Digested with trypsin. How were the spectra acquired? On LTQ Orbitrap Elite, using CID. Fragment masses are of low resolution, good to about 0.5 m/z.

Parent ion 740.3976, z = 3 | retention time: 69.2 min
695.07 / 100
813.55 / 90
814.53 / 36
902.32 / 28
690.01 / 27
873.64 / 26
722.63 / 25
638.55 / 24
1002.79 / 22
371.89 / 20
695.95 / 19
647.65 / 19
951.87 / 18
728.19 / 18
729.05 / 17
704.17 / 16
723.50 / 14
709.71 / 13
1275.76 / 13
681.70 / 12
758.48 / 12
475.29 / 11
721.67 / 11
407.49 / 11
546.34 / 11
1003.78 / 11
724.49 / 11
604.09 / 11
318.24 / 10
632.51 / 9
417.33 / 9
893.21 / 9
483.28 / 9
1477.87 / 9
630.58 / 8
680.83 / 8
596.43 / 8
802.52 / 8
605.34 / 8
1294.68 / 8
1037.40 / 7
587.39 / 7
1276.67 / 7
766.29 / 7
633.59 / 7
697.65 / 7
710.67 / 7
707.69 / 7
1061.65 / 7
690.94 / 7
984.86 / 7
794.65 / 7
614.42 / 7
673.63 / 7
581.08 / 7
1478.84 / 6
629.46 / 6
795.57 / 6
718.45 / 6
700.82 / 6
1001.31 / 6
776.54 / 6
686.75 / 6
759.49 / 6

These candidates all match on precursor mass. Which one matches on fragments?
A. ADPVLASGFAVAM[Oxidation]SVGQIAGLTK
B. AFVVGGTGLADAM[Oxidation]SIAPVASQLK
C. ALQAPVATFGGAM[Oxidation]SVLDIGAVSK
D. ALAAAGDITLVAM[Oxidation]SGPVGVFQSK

(B)
Matched b and y ions stand at 2 for A, 19 for B, 3 for C and 1 for D.

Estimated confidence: 99%
Interpreted peaks: 475.29 -> y4; 546.34 -> y5; 371.89 -> y7^2; 813.55 -> y8; 407.49 -> y8^2; 581.08 -> y11^2; 709.71 -> y14^2; 766.29 -> y15^2; 794.65 -> y16^2; 902.32 -> y19^2; 951.87 -> y20^2; 1001.31 -> y21^2; 318.24 -> b3; 417.33 -> b4; 632.51 -> b7; 802.52 -> b9; 604.09 -> b13^2; 647.65 -> b14^2; 704.17 -> b15^2; 1477.87 -> b16; 1037.40 -> b22^2; 893.21 -> y19-H2O^2; 614.42 -> b7-H2O; 638.55 -> b14-H2O^2; 695.07 -> b15-H2O^2; 873.64 -> y18^2 or b10; 814.53 -> y8 13C; 1478.84 -> b16 13C